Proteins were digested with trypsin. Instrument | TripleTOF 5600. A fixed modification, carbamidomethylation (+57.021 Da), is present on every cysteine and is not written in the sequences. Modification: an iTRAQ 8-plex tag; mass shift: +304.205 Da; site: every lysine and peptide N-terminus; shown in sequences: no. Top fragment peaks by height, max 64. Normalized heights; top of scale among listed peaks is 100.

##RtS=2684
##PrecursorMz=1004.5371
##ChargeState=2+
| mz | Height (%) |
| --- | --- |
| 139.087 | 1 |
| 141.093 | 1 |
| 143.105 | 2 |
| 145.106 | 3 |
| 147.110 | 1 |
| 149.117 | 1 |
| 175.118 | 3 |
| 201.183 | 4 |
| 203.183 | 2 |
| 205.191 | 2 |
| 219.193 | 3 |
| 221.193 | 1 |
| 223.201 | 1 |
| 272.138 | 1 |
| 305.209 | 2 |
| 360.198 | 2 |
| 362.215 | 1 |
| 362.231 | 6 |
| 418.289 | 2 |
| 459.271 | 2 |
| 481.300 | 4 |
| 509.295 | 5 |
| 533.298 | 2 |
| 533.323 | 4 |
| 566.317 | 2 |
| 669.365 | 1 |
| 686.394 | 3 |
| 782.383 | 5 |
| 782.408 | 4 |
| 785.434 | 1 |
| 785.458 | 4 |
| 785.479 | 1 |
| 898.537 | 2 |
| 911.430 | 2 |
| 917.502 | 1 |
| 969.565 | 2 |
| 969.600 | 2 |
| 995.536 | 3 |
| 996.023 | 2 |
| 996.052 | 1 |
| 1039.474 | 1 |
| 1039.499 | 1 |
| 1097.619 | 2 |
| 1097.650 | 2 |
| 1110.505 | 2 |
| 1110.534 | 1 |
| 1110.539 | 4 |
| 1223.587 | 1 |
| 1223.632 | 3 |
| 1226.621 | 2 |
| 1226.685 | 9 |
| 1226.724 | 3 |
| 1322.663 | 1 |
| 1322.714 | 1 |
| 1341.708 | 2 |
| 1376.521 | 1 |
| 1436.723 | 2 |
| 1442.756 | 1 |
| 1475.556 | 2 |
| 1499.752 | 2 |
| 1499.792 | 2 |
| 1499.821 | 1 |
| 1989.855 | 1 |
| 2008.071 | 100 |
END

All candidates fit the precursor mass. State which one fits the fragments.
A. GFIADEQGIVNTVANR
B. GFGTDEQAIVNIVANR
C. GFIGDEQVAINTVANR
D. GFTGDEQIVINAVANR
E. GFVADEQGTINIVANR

Candidate B, GFGTDEQAIVNIVANR. b and y ions matched: 6 for A, 22 for B, 6 for C, 13 for D and 9 for E.

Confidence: very high
Ion assignments:
m/z 2008.071: p
m/z 1226.685: y11
m/z 362.231: b1
m/z 509.295: b2
m/z 1110.539: b8
m/z 785.458: y7
m/z 782.408: b5
m/z 481.300: a2
m/z 686.394: y6
m/z 995.536: p-H2O^2
m/z 175.118: y1
m/z 1223.632: b9
m/z 1097.650: y10
m/z 360.198: y3
m/z 996.023: p-NH3^2
m/z 911.430: b6
m/z 459.271: y4
m/z 898.537: y8
m/z 566.317: b3
m/z 1436.723: b11
m/z 969.600: y9
m/z 1341.708: y12
m/z 1499.792: y14
m/z 1442.756: y13
m/z 1322.714: b10
m/z 1039.499: b7
m/z 669.365: y6-NH3
m/z 272.138: y2-NH3